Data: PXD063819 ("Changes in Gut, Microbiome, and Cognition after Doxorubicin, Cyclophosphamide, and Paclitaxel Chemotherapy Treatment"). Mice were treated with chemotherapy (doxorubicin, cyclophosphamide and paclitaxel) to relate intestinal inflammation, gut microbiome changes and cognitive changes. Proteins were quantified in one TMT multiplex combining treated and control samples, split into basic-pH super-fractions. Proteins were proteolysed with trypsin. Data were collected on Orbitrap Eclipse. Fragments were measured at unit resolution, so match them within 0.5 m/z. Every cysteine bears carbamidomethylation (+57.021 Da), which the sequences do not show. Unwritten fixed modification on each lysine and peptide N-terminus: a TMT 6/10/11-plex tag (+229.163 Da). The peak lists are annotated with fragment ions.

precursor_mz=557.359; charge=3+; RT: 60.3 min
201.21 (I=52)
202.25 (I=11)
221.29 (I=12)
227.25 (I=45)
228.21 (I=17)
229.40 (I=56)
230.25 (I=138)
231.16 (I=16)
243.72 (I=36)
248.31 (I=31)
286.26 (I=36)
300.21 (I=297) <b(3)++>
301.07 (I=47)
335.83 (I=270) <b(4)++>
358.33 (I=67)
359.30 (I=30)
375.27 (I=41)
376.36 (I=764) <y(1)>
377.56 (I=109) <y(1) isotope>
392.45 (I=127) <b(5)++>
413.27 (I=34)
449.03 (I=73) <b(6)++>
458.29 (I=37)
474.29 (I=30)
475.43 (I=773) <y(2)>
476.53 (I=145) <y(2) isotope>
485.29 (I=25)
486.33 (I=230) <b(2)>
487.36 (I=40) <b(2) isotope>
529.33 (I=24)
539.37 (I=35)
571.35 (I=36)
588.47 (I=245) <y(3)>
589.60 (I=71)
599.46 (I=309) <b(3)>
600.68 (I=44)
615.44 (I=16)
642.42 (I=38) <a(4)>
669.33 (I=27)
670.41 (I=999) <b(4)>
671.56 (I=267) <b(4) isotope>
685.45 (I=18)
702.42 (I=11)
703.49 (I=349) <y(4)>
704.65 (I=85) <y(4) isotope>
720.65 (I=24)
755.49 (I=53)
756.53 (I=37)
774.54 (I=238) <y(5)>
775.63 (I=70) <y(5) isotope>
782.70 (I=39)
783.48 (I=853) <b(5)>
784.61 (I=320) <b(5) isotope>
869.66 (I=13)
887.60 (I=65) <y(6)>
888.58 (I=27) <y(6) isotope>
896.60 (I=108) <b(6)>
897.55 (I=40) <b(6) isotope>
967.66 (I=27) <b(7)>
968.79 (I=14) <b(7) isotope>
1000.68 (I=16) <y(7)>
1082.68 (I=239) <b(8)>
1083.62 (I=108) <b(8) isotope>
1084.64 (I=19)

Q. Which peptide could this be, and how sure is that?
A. QQLAILADLVK, 99%

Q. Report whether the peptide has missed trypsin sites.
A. No site was missed.

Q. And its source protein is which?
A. Ectonucleoside triphosphate diphosphohydrolase 7 (Entpd7, Q3TCT4), residues 184 to 194.

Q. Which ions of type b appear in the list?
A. b2, b3, b4, b5, b6, b7 and b8.